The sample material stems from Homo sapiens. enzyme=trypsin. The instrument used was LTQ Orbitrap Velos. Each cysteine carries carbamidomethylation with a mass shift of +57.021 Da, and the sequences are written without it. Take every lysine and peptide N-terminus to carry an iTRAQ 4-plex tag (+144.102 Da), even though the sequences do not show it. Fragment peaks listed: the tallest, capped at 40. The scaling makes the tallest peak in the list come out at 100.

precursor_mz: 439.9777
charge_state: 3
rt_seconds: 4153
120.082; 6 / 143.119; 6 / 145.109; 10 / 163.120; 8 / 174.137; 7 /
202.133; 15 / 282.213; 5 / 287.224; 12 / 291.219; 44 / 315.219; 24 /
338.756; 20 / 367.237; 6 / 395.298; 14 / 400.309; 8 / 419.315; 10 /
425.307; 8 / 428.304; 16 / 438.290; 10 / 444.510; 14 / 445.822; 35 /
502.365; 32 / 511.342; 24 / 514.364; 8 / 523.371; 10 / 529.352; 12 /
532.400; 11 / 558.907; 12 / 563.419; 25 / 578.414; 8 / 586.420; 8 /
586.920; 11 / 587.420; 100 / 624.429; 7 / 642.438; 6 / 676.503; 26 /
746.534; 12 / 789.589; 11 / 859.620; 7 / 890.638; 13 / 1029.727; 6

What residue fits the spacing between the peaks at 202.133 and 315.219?
The spacing of 113.086 matches leucine or isoleucine (L/I), whose residue mass is 113.084.

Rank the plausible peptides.
GLLTILKK [firm]

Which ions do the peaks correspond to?
145.109 whole tag | 174.137 a1 | 202.133 b1 | 282.213 y2++ | 287.224 a2 | 291.219 y1 | 315.219 b2 | 338.756 y3++ | 395.298 y4++ | 400.309 a3 | 428.304 b3 | 445.822 y5++ | 502.365 y6++ | 511.342 b4-H2O | 514.364 b7++ | 529.352 b4 | 558.907 y7++ | 563.419 y2 | 624.429 b5-H2O | 642.438 b5 | 676.503 y3 | 789.589 y4 | 890.638 y5

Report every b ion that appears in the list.
b1, b2, b3, b4, b5 and b7.

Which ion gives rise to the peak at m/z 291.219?
The signal at m/z 291.219 corresponds to y1, namely the last residue (K), charge 1+.

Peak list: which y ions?
y1, y2, y3, y4, y5, y6 and y7.

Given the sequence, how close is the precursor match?
That is an error of -0.6 ppm, since the calculated m/z is 439.9780.